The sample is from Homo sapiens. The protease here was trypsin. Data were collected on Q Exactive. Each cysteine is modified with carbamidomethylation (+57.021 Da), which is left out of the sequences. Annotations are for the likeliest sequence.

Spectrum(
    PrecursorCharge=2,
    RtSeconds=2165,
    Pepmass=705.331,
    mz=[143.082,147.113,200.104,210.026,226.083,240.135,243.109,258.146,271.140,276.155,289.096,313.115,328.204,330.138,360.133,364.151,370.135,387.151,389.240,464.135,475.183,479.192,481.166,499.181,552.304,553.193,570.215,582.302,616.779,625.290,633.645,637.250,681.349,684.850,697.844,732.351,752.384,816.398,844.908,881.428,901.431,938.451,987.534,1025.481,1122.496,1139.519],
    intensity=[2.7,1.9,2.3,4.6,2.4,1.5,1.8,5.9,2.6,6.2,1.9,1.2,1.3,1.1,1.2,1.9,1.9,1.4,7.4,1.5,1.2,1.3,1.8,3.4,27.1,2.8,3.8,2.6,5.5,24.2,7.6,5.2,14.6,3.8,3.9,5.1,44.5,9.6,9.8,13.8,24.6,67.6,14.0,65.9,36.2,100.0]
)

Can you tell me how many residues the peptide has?
13 residues long.

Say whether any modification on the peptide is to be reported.
Modifications to report: none.

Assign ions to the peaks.
y(1) 147.113 | y(2) 276.155 | y(3) 389.240 | y(4) 552.304 | y(5) 681.349 | y(6) 752.384 | y(7) 881.428 | y(8) 938.451 | y(9) 1025.481 | y(10) 1139.519 | b(2) 143.082 | b(3) 271.140 | y(2)-H2O 258.146 | y(10)-NH3 1122.496 | y(11)-H2O++ 625.290 | int. AQ 200.104 | int. QN 243.109 | int. AEY 364.151 | int. GEAE 387.151

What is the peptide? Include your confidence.
AAQNSGEAEYIEK (firm)

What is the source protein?
Laminin subunit beta-1 (LAMB1, P07942), residues 1662 to 1674.

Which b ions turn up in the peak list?
b2 and b3.

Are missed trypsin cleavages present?
No.

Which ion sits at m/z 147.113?
mz=147.113; ion=y(1); description=the last residue (K), charge 1+